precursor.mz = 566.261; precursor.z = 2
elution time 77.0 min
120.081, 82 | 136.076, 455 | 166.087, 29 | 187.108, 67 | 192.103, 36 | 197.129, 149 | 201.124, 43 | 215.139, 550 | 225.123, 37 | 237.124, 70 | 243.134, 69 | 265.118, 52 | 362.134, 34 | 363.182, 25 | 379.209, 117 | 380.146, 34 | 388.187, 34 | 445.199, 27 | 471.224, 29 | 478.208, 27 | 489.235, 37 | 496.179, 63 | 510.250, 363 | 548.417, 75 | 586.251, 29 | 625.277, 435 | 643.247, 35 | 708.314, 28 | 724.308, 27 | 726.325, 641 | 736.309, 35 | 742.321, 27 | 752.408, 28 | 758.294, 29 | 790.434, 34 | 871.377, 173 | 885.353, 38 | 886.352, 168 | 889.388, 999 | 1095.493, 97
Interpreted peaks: 166.09: y1 +F, 379.21: y3 +GR, 510.25: y4 +M, 625.28: y5 +D, 726.33: y6 +T, 889.39: y7 +Y, 445.20: y7(2+), 243.13: b2 +EI, 708.31: y6-18, 871.38: y7-18, 225.12: b2-18, 388.19: b3-18, 489.24: b4-18, 215.14: a2, 237.12: int YT-28, 265.12: int YT, 362.13: int YTD-18, 380.15: int YTD, 120.08: imm(F), 136.08: imm(Y)
Call: EIYTDMGRF - confident
Mods: none; Molecular formula: C50H74N12O16S; Explained intensity: 80%; Precursor neutral mass: 1130.507 Da

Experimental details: The sample under study is from Homo sapiens. Experimental condition: material: primary tumor tissue (colon); clinical group: colorectal adenocarcinoma; extract: HLA class I peptides (W6/32 immunoprecipitation). Undigested sample; no protease applied. Instrument used: Orbitrap Ascend.